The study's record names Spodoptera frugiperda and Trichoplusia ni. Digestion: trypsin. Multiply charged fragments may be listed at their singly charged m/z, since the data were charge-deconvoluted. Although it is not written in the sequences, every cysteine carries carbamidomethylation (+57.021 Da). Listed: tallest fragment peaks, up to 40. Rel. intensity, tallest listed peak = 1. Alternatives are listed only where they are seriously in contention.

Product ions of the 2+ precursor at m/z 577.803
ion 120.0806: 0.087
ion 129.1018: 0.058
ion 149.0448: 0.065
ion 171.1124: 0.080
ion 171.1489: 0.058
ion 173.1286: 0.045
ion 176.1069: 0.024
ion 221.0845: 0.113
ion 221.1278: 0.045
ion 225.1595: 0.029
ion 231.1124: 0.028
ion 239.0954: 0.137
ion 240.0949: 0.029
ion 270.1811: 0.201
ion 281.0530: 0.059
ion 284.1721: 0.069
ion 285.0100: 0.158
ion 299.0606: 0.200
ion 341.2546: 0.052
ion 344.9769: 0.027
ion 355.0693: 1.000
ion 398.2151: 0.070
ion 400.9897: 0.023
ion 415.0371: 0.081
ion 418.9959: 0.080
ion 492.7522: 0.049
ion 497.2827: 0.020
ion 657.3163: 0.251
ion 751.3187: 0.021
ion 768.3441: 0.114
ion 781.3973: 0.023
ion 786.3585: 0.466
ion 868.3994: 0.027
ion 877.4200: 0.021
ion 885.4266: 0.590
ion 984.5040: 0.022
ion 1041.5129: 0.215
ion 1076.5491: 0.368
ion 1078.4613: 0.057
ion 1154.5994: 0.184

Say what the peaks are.
m/z 129.1018: y1-18
m/z 171.1124: b2
m/z 270.1811: b3
m/z 284.1721: y2
m/z 398.2151: y3
m/z 492.7522: y8^2+
m/z 497.2827: y4
m/z 657.3163: y5
m/z 768.3441: y6-18
m/z 786.3585: y6
m/z 868.3994: y7-17
m/z 885.4266: y7
m/z 984.5040: y8
m/z 1041.5129: y9
m/z 1154.5994: p

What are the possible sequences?
LGVVECVNHK
Posterior probability: 99%

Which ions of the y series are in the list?
y2, y3, y4, y5, y6, y7, y8 and y9.

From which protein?
Proliferation-associated protein 2G4 (LOC118268095, A0A2H1WJA6, Spodoptera frugiperda), residues 286 to 295; the same sequence is also encoded elsewhere (other genes: 1).

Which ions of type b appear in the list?
b2 and b3.

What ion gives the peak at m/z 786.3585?
m/z 786.3585 is y6: the last 6 residues (ECVNHK), charge 1+.